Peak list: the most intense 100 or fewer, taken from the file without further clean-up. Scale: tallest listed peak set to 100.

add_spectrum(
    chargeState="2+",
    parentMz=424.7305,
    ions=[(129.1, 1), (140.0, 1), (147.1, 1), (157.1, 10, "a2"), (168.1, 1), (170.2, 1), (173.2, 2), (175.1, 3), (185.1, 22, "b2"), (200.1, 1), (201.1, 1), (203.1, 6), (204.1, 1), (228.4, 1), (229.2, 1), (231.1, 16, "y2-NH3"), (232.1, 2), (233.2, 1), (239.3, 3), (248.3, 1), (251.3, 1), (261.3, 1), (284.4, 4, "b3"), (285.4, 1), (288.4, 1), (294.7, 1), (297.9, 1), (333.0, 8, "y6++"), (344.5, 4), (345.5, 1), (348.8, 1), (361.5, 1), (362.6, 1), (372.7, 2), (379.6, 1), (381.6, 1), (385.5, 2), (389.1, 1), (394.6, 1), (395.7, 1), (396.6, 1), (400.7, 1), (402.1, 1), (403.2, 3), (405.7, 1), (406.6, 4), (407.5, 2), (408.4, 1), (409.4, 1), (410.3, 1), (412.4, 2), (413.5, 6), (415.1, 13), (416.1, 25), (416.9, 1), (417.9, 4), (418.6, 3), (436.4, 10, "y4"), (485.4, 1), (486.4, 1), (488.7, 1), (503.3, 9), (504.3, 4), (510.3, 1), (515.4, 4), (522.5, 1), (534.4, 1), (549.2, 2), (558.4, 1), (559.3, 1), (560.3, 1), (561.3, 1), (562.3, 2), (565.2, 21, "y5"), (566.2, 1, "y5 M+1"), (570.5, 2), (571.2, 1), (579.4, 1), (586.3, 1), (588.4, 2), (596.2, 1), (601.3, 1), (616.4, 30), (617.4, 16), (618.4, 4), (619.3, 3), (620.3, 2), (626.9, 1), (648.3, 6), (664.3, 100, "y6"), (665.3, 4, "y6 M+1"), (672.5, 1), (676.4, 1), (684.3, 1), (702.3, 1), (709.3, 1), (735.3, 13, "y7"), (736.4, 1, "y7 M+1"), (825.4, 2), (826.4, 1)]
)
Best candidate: LAVEGMTK
Conf.: near certain, 99%
Modifications: none
Molecular formula: C36H65N9O12S
Theoretical neutral mass: 847.4473 Da
Error: -1.1 ppm
Backbone bonds with an ion: 4 of 7
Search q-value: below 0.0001
Source protein: THAP-type domain-containing protein (BEMITA_LOCUS8958, A0A9P0AD89)
Residues: 441-448
Species: Bemisia tabaci
Measured neutral mass: 847.446 Da
Order not fixed by the main ion series: G5-K8

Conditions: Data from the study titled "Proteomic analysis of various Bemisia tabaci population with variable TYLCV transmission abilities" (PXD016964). Sample from Bemisia tabaci. Recorded for this sample: material: whole adult insects; medium: cotton seedlings. Protease for the digest: trypsin. Source instrument: LTQ Orbitrap Velos. Low-resolution MS/MS; allow 0.5 m/z on fragment masses.